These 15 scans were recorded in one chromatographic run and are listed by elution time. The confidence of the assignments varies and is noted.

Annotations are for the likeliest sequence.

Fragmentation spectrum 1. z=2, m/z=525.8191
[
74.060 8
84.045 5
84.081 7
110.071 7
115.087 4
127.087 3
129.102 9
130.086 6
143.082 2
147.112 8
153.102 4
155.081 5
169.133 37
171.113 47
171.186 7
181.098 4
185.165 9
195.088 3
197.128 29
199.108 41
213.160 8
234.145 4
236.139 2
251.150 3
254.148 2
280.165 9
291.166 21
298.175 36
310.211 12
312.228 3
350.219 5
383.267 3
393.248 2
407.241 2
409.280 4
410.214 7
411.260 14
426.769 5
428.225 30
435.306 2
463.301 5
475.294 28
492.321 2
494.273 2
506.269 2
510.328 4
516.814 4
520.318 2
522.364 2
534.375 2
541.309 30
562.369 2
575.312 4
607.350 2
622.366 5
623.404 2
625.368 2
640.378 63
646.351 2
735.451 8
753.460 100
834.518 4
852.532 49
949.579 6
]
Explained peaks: 147.112: y1+ +K, 234.145: y2+ +S, 291.166: y3+ +G, 428.225: y4+ +H, 541.309: y5+ +L, 640.378: y6+ +V, 753.460: y7+ +L, 852.532: y8+ +V, 426.769: y8++, 949.579: y9+ +P, 475.294: y9++, 199.108: b2+ +TP, 298.175: b3+ +V, 411.260: b4+ +L, 510.328: b5+ +V, 129.102: y1-H2O+, 130.086: y1-NH3+, 410.214: y4-H2O+, 622.366: y6-H2O+, 735.451: y7-H2O+, 834.518: y8-H2O+, 181.098: b2-H2O+, 280.165: b3-H2O+, 393.248: b4-H2O+, 492.321: b5-H2O+, 74.060: a1+, 171.113: a2+, 383.267: a4+, 516.814: p-H2O++, 169.133: internal PV-CO, 185.165: internal VL-CO, 195.088: internal HG, 197.128: internal PV, 213.160: internal VL, 251.150: internal LH, 310.211: internal PVL, 312.228: internal VLV, 350.219: internal VLH, 407.241: internal VLHG, 409.280: internal PVLV, 463.301: internal LVLH, 522.364: internal PVLVL, 84.081: immonium K-NH3, 110.071: immonium H
Likeliest peptide: TPVLVLHGSK
ID confidence: 99%
Other contenders: none

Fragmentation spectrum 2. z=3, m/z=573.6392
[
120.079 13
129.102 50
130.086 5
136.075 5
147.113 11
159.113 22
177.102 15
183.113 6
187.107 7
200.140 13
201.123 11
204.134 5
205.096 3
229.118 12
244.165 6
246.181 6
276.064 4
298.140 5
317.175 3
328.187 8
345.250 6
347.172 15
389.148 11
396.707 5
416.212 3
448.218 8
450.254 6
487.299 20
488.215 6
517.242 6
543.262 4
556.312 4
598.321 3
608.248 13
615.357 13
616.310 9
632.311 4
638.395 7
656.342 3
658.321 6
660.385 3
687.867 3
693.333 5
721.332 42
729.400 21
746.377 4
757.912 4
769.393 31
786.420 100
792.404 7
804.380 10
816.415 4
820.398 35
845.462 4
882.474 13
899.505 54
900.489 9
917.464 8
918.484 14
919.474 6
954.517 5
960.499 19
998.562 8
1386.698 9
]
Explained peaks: 147.113: y1+ +K, 244.165: y2+ +P, 487.299: y4+ +SR, 615.357: y5+ +Q, 729.400: y6+ +N, 786.420: y7+ +G, 899.505: y8+ +I, 450.254: y8++, 998.562: y9+ +V, 1386.698: y12+ +DC[Carbamidomethyl]L, 757.912: y13++ +K, 205.096: b2+ +GF, 448.218: b4+ +KD, 608.248: b5+ +C[Carbamidomethyl], 721.332: b6+ +L, 820.398: b7+ +V, 129.102: y1-H2O+, 130.086: y1-NH3+, 598.321: y5-NH3+, 769.393: y7-NH3+, 882.474: y8-NH3+, 177.102: a2+, 693.333: a6+, 792.404: a7+, 276.064: internal DC[Carbamidomethyl], 389.148: internal DC[Carbamidomethyl]L, 488.215: internal DC[Carbamidomethyl]LV, 517.242: internal KDC[Carbamidomethyl]L, 120.079: immonium F
Likeliest peptide: GFKDC[Carbamidomethyl]LVIGNQSRPK
ID confidence: 99%
Other contenders: none

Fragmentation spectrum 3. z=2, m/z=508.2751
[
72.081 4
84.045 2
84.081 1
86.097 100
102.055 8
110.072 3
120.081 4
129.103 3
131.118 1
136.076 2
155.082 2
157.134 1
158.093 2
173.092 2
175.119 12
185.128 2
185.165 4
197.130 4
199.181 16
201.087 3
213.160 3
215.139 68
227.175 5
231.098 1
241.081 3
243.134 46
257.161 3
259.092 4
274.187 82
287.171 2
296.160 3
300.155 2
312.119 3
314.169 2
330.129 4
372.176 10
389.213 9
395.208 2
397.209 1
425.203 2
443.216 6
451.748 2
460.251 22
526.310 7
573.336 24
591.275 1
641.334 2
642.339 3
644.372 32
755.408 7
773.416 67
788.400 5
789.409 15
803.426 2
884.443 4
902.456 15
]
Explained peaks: 175.119: y1+ +R, 274.187: y2+ +V, 389.213: y3+ +D, 460.251: y4+ +A, 573.336: y5+ +L, 287.171: y5++, 644.372: y6+ +A, 773.416: y7+ +E, 902.456: y8+ +E, 243.134: b2+ +LE, 372.176: b3+ +E, 443.216: b4+ +A, 158.093: y1-NH3+, 257.161: y2-NH3+, 755.408: y7-H2O+, 884.443: y8-H2O+, 425.203: b4-H2O+, 215.139: a2+, 157.134: internal AL-CO, 173.092: internal EA-CO, 185.128: internal AL, 201.087: internal EA, 231.098: internal EE-CO, 241.081: internal EE-H2O, 259.092: internal EE, 296.160: internal EAL-H2O, 300.155: internal LAD, 312.119: internal EEA-H2O, 314.169: internal EAL, 330.129: internal EEA, 72.081: immonium V, 84.045: immonium E-H2O, 86.097: immonium L/I, 102.055: immonium E
Likeliest peptide: LEEALADVR
ID confidence: 99%
Other contenders: none

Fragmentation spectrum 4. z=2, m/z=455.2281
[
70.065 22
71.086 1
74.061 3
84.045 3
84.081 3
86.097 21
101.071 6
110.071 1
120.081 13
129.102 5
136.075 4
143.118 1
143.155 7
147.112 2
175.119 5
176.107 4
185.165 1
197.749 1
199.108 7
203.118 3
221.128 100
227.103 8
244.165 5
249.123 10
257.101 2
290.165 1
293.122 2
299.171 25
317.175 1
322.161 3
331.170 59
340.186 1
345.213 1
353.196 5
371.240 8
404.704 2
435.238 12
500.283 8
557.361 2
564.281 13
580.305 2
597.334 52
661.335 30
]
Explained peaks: 175.119: y1+ +R, 435.238: y3+ +IM[Oxidation], 564.281: y4+ +E, 661.335: y5+ +P, 331.170: y5++, 404.704: y6++ +F, 249.123: b2+ +TF, 371.240: y3-CH4SO+, 500.283: y4-CH4SO+, 597.334: y5-CH4SO+, 299.171: y5-CH4SO++, 74.061: a1+, 221.128: a2+, 199.108: internal PE-CO, 227.103: internal PE, 340.186: internal PEI, 70.065: immonium P, 84.045: immonium E-H2O, 86.097: immonium L/I, 120.081: immonium F
Likeliest peptide: TFPEIM[Oxidation]R
ID confidence: 99%
Other contenders: none

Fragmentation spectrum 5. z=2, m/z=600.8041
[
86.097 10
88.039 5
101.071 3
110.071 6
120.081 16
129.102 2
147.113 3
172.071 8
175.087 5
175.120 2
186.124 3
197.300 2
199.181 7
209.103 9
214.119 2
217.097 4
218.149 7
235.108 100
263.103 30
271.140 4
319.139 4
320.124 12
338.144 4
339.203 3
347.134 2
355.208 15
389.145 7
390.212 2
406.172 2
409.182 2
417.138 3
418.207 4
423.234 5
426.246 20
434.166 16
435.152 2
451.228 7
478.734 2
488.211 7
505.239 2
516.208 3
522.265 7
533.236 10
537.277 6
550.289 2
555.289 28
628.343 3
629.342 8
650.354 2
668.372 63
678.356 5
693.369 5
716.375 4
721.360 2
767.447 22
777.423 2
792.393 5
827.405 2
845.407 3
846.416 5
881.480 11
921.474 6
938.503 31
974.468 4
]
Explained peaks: 147.113: y1+ +K, 218.149: y2+ +A, 355.208: y3+ +H, 426.246: y4+ +A, 555.289: y5+ +E, 668.372: y6+ +I, 767.447: y7+ +V, 881.480: y8+ +N, 938.503: y9+ +G, 263.103: b2+ +DF, 320.124: b3+ +G, 434.166: b4+ +N, 533.236: b5+ +V, 129.102: y1-H2O+, 537.277: y5-H2O+, 650.354: y6-H2O+, 921.474: y9-NH3+, 417.138: b4-NH3+, 516.208: b5-NH3+, 88.039: a1+, 235.108: a2+, 406.172: a4+, 505.239: a5+, 172.071: internal GN, 186.124: internal NV-CO, 209.103: internal AH, 214.119: internal NV, 271.140: internal GNV, 319.139: internal FGN, 338.144: internal EAH, 409.182: internal EAHA, 418.207: internal FGNV, 451.228: internal IEAH, 86.097: immonium L/I, 110.071: immonium H, 120.081: immonium F
Likeliest peptide: DFGNVIEAHAK
ID confidence: 99%
Other contenders: none

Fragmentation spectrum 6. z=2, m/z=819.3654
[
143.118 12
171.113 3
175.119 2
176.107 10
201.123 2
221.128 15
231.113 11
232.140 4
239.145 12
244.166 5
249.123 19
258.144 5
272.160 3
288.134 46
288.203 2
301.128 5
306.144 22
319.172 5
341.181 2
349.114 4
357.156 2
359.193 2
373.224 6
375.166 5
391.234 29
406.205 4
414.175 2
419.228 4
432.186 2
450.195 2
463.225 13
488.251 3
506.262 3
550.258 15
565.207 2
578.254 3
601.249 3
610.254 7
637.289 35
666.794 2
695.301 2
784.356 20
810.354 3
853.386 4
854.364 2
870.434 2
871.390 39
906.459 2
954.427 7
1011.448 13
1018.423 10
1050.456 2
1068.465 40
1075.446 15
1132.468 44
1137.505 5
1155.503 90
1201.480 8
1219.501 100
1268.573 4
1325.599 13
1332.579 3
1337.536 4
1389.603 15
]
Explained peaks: 175.119: y1+ +R, 232.140: y2+ +G, 319.172: y3+ +S, 406.205: y4+ +S, 463.225: y5+ +G, 550.258: y6+ +S, 637.289: y7+ +S, 784.356: y8+ +F, 871.390: y9+ +S, 1018.423: y10+ +M[Oxidation], 1075.446: y11+ +G, 1132.468: y12+ +G, 1219.501: y13+ +S, 610.254: y13++, 1332.579: y14+ +I, 666.794: y14++, 1389.603: y15+ +G, 695.301: y15++, 249.123: b2+ +FT, 306.144: b3+ +G, 419.228: b4+ +I, 506.262: b5+ +S, 854.364: b9+, 853.386: y9-H2O+, 954.427: y10-CH4SO+, 1011.448: y11-CH4SO+, 1068.465: y12-CH4SO+, 1155.503: y13-CH4SO+, 1201.480: y13-H2O+, 578.254: y13-CH4SO++, 601.249: y13-H2O++, 1325.599: y15-CH4SO+, 231.113: b2-H2O+, 288.134: b3-H2O+, 488.251: b5-H2O+, 221.128: a2+, 391.234: a4+, 810.354: p-H2O++, 143.118: internal GI-CO, 171.113: internal GI, 201.123: internal IS, 258.144: internal GIS, 272.160: internal TGI, 349.114: internal SGGM[Oxidation], 359.193: internal TGIS
Likeliest peptide: FTGISGGM[Oxidation]SFSSGSSGR
ID confidence: 99%
Other contenders: none

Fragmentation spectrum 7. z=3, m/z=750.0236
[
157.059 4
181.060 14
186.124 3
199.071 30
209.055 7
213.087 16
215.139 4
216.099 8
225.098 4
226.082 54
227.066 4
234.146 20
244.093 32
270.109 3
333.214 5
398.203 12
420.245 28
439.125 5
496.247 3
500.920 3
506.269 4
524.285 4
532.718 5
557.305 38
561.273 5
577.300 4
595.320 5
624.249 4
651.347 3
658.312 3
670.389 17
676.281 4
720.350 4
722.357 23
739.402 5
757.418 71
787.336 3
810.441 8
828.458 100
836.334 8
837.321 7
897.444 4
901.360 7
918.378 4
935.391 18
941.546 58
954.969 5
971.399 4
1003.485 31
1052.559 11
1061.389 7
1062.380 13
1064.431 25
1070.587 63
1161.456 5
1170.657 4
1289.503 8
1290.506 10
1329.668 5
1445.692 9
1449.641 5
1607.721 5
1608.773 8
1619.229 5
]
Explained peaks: 234.146: y2+ +SK, 333.214: y3+ +V, 420.245: y4+ +S, 557.305: y5+ +H, 670.389: y6+ +L, 757.418: y7+ +S, 828.458: y8+ +A, 941.546: y9+ +L, 1070.587: y10+ +E, 1329.668: y12+ +C[Carbamidomethyl]V, 244.093: b2+ +EN, 739.402: y7-H2O+, 810.441: y8-H2O+, 1052.559: y10-H2O+, 226.082: b2-H2O+, 227.066: b2-NH3+, 787.336: b7-NH3+, 901.360: b8-H2O+, 1061.389: b9-H2O+, 1062.380: b9-NH3+, 1161.456: b10-NH3+, 1289.503: b11-H2O+, 1290.506: b11-NH3+, 216.099: a2+, 186.124: internal GK, 213.087: internal PD, 225.098: internal HS, 270.109: internal PDG, 398.203: internal PDGK, 439.125: internal YDC[Carbamidomethyl]
Likeliest peptide: ENPDGKYDC[Carbamidomethyl]VELASLHSVSK
ID confidence: 99%
Other contenders: none

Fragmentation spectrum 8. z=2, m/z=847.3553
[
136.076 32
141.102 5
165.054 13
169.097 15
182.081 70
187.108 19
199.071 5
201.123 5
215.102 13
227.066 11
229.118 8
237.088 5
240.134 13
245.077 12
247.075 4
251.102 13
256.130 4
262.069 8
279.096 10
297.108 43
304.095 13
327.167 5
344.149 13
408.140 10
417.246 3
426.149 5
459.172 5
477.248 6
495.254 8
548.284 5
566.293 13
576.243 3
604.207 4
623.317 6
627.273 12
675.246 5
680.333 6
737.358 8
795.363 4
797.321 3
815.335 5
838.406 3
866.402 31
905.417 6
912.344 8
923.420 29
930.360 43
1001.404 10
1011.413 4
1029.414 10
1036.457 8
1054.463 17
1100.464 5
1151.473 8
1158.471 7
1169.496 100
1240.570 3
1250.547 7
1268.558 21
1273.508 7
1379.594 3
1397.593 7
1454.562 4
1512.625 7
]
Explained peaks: 182.081: y1+ +Y, 297.108: y2+ +D, 426.149: y3+ +E, 1454.562: y15+, 169.097: b2+ +AP, 240.134: b3+ +A, 495.254: b6+ +PGT, 566.293: b7+ +A, 623.317: b8+ +G, 680.333: b9+ +G, 737.358: b10+ +G, 866.402: b11+ +E, 923.420: b12+ +G, 1054.463: b13+ +M, 1169.496: b14+ +D, 1268.558: b15+ +V, 1397.593: b16+ +E, 1512.625: b17+ +D, 279.096: y2-H2O+, 408.140: y3-H2O+, 477.248: b6-H2O+, 548.284: b7-H2O+, 905.417: b12-H2O+, 1036.457: b13-H2O+, 1151.473: b14-H2O+, 1250.547: b15-H2O+, 1379.594: b16-H2O+, 141.102: a2+, 838.406: a11+, 187.108: internal DV-CO, 201.123: internal VE-CO, 215.102: internal DV, 227.066: internal ED-H2O, 229.118: internal VE, 245.077: internal ED, 247.075: internal MD, 256.130: internal PGT, 304.095: internal GMD, 327.167: internal APGT, 459.172: internal DVED, 136.076: immonium Y
Likeliest peptide: APAPGTAGGGEGMDVEDY
ID confidence: 98%
Other contenders: none

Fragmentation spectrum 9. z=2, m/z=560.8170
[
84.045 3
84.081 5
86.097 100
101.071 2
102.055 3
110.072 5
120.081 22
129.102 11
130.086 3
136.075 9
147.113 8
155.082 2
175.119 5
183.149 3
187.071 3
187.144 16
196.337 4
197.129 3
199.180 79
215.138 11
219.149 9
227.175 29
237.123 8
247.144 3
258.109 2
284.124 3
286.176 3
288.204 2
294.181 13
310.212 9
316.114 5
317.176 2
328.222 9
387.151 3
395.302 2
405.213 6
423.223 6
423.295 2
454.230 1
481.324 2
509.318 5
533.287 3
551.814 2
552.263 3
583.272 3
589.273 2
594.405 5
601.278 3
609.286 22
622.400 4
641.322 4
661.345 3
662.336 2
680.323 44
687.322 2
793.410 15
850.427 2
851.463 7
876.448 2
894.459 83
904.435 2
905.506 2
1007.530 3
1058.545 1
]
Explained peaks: 147.113: y1+ +K, 294.181: y2+ +F, 423.223: y3+ +E, 552.263: y4+ +E, 609.286: y5+ +G, 680.323: y6+ +A, 793.410: y7+ +L, 894.459: y8+ +T, 1007.530: y9+ +I, 227.175: b2+ +LI, 328.222: b3+ +T, 129.102: y1-H2O+, 130.086: y1-NH3+, 405.213: y3-H2O+, 876.448: y8-H2O+, 310.212: b3-H2O+, 423.295: b4-H2O+, 199.180: a2+, 551.814: p-H2O++, 187.071: internal GE, 187.144: internal IT-CO, 197.129: internal IT-H2O, 215.138: internal IT, 258.109: internal AGE, 286.176: internal TLA, 316.114: internal GEE, 387.151: internal AGEE, 84.045: immonium E-H2O, 84.081: immonium K-NH3, 86.097: immonium L/I, 102.055: immonium E, 120.081: immonium F
Likeliest peptide: LITLAGEEFK
ID confidence: 99%
Other contenders: none

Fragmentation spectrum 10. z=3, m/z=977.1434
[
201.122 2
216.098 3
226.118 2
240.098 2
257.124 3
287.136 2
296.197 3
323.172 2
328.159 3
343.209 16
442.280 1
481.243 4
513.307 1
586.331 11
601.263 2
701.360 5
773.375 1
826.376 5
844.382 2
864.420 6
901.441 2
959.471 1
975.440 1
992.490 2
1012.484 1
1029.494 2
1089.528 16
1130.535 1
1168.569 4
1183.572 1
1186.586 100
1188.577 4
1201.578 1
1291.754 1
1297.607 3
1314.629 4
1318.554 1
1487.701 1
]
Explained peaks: 343.209: y3+ +PAR, 442.280: y4+ +V, 586.331: y6+ +GS, 701.360: y7+ +D, 864.420: y8+ +Y, 992.490: y9+ +Q, 1089.528: y10+ +P, 1186.586: y11+ +P, 1314.629: y12+ +Q, 201.122: b2+ +LS, 513.307: b5+ +LAQ, 773.375: b7+ +ME, 901.441: b8+ +Q, 1029.494: b9+ +Q, 1130.535: b10+ +T, 1201.578: b11+ +A, 1487.701: b14+ +SQA, 975.440: y9-NH3+, 1168.569: y11-H2O+, 1297.607: y12-NH3+, 296.197: b3-H2O+, 1012.484: b9-NH3+, 1183.572: b11-H2O+, 216.098: internal SQ, 226.118: internal QP, 257.124: internal QQ, 287.136: internal ASQ, 323.172: internal QPP, 328.159: internal QAQ, 601.263: internal PPQYD
Likeliest peptide: LSLAQMEQQTASQAQQPPQYDGSVPAR
ID confidence: 99%
Other contenders: none

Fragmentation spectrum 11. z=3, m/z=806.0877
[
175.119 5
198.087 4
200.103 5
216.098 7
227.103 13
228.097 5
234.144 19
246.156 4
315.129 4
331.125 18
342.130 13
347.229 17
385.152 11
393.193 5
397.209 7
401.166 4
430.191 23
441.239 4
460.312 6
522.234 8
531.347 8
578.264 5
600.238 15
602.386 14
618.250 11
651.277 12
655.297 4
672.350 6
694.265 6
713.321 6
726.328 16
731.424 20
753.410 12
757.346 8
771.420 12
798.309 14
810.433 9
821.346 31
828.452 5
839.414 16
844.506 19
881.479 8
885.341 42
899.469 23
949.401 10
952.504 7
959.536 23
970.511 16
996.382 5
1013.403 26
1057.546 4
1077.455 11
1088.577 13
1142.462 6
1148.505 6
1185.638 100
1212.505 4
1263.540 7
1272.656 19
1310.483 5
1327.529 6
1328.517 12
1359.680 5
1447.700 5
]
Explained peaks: 234.144: y2+ +SK, 347.229: y3+ +L, 460.312: y4+ +I, 531.347: y5+ +A, 602.386: y6+ +A, 731.424: y7+ +E, 844.506: y8+ +L, 959.536: y9+ +D, 1088.577: y10+ +E, 1185.638: y11+ +P, 1272.656: y12+ +S, 1359.680: y13+ +S, 672.350: b6+, 771.420: b7+ +V, 828.452: b8+ +G, 899.469: b9+ +A, 970.511: b10+ +A, 1057.546: b11+ +S, 753.410: b7-H2O+, 810.433: b8-H2O+, 881.479: b9-H2O+, 441.239: b9-H2O++, 952.504: b10-H2O+, 200.103: internal GAA, 227.103: internal PE, 342.130: internal PED, 401.166: internal SSPE
Likeliest peptide: EATKEIVGAASSSPEDLEAAILSK
ID confidence: 99%
Other contenders: none
Likely also present: DTWNTISSAIDAQQSM[Oxidation]EEM[Oxidation]AR, 3+, precursor 806.02. Ions: 175.119: y1+, 246.156: y2+, 522.234: y4+, 618.250: b5+, 651.277: y5+, 798.309: y6+, 885.341: y7+, 1013.403: y8+

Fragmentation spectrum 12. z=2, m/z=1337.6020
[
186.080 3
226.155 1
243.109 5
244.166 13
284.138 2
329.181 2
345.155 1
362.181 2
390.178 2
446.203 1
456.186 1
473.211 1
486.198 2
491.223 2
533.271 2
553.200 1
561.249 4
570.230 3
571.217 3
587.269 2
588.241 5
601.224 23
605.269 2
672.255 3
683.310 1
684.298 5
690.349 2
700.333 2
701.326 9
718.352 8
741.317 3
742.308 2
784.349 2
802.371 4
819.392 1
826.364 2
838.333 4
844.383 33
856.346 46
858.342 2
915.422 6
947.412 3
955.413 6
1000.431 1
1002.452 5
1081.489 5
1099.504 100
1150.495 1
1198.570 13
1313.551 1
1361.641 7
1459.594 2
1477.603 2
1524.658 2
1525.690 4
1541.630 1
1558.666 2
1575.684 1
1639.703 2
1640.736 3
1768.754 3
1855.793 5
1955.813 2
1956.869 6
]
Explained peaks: 244.166: y2+ +PK, 561.249: y5+ +SDD, 844.383: y7+ +PW, 915.422: y8+ +A, 1002.452: y9+ +S, 1099.504: y10+ +P, 1198.570: y11+ +V, 1361.641: y12+ +Y, 1639.703: y14+ +DY, 1768.754: y15+ +E, 1855.793: y16+ +S, 1956.869: y17+ +T, 243.109: b3+ +NAG, 390.178: b4+ +F, 491.223: b5+ +T, 605.269: b6+ +N, 718.352: b7+ +I, 819.392: b8+ +T, 1150.495: b11+ +SED, 1313.551: b12+ +Y, 1575.684: b14+ +YV, 226.155: y2-H2O+, 826.364: y7-H2O+, 1081.489: y10-H2O+, 473.211: b5-H2O+, 587.269: b6-H2O+, 588.241: b6-NH3+, 700.333: b7-H2O+, 701.326: b7-NH3+, 802.371: b8-NH3+, 1459.594: b13-NH3+, 1558.666: b14-NH3+, 362.181: a4+, 284.138: internal PW, 329.181: internal TNI, 486.198: internal PWSD, 601.224: internal PWSDD
Likeliest peptide: NAGFTNITSEDYYVPSAPWSDDPK
ID confidence: 99%
Other contenders: none

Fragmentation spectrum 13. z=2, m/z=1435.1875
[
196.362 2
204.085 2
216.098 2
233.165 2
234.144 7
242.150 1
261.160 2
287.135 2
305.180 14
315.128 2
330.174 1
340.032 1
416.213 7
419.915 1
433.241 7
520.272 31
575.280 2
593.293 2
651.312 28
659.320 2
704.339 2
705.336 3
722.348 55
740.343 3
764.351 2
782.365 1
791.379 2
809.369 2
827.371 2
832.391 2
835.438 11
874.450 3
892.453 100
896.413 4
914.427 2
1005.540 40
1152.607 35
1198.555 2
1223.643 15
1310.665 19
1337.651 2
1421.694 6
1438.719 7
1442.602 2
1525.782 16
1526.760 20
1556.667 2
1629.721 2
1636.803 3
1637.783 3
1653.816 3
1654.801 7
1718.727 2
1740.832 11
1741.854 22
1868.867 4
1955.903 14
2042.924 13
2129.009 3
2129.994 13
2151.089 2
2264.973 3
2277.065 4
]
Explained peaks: 234.144: y2+ +SK, 305.180: y3+ +A, 433.241: y4+ +Q, 520.272: y5+ +S, 651.312: y6+ +M, 722.348: y7+ +A, 835.438: y8+ +L, 892.453: y9+ +G, 1005.540: y10+ +I, 1152.607: y11+ +F, 1223.643: y12+ +A, 1310.665: y13+ +S, 1438.719: y14+ +Q, 1525.782: y15+ +S, 1653.816: y16+ +Q, 1740.832: y17+ +S, 2129.994: y21+, 2277.065: y22+ +F, 261.160: b2+ +LF, 593.293: b6+, 914.427: b9+ +FSS, 416.213: y4-NH3+, 704.339: y7-H2O+, 705.336: y7-NH3+, 874.450: y9-H2O+, 1421.694: y14-NH3+, 1636.803: y16-NH3+, 575.280: b6-H2O+, 809.369: b8-H2O+, 896.413: b9-H2O+, 1198.555: b12-H2O+, 1629.721: b16-NH3+, 233.165: a2+, 216.098: internal SQ, 242.150: internal GLA, 287.135: internal QSA
Likeliest peptide: LFTSGSFSSSQSQSQSAFIGLAMSQASK
ID confidence: 99%
Other contenders: none

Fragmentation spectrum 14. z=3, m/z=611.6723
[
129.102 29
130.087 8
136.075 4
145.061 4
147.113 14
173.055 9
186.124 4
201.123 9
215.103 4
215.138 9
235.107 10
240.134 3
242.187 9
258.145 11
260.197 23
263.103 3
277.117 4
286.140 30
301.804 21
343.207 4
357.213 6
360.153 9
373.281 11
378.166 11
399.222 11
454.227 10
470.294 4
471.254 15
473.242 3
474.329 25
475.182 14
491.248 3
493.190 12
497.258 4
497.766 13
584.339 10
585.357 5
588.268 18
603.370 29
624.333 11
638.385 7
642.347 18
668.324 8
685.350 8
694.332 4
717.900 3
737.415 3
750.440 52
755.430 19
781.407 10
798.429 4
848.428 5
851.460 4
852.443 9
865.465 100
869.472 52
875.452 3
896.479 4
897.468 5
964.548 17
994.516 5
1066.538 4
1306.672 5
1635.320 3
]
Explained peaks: 147.113: y1+ +K, 260.197: y2+ +L, 373.281: y3+ +I, 474.329: y4+ +T, 603.370: y5+ +E, 750.440: y6+ +F, 865.465: y7+ +D, 717.900: y12++, 173.055: b2+ +DG, 286.140: b3+ +L, 399.222: b4+ +L, 642.347: b6+ +KD, 755.430: b7+ +L, 869.472: b8+ +N, 129.102: y1-H2O+, 130.087: y1-NH3+, 242.187: y2-H2O+, 585.357: y5-H2O+, 624.333: b6-H2O+, 737.415: b7-H2O+, 851.460: b8-H2O+, 852.443: b8-NH3+, 1066.538: b10-NH3+, 145.061: a2+, 258.145: a3+, 215.103: internal VD, 215.138: internal TI, 235.107: internal DF-CO, 263.103: internal DF, 277.117: internal FE, 357.213: internal LKD, 360.153: internal FET-H2O, 378.166: internal FET, 470.294: internal LLKD, 471.254: internal KDLN, 491.248: internal FETI, 493.190: internal DFET
Likeliest peptide: DGLLKDLNVDFETILK
ID confidence: 99%
Other contenders: none

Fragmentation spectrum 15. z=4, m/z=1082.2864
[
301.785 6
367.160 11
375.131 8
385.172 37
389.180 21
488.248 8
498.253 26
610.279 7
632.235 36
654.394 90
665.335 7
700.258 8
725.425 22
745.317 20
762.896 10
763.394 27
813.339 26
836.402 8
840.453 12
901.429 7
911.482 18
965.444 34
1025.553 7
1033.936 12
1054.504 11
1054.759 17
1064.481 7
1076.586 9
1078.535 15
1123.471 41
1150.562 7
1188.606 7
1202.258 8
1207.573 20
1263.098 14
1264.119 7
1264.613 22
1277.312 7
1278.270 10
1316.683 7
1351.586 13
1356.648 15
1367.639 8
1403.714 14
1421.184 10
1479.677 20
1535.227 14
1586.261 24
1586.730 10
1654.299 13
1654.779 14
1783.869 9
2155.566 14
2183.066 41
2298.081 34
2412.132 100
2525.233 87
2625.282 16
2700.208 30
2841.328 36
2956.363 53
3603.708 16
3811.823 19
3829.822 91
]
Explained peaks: 665.335: y6+, 1076.586: y10+, 762.896: y13++ +RYE, 2412.132: y21+, 2525.233: y22+ +L, 1263.098: y22++, 3603.708: y32+, 498.253: b5+, 1150.562: b31+++, 1188.606: y11-NH3+, 3811.823: y34-NH3+, 1783.869: b17-H2O+, 385.172: internal PEGT, 610.279: internal PEGTPQ
Likeliest peptide: IPEGTPQPTVHTIDESVLDDTQELADRYEQALVNSFAAR
ID confidence: 60%
Other contenders: none

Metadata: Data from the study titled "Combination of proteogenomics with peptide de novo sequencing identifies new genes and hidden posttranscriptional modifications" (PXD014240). The analysed material came from Sordaria macrospora. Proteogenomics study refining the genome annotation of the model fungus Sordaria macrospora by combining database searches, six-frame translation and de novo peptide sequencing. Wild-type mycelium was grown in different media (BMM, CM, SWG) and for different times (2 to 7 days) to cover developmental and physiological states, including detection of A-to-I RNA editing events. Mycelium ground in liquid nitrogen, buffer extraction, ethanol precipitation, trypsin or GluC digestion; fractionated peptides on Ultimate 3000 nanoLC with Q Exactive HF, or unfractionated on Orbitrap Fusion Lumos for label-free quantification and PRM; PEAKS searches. Conditions of this sample: strain: R19027 (wild type); genotype: wild type; genome: PRJNA391581; material: mycelium; time: 7 days; medium: BMM liquid medium; method: trypsin digestion, pH 8. Digestion of the proteins employed trypsin.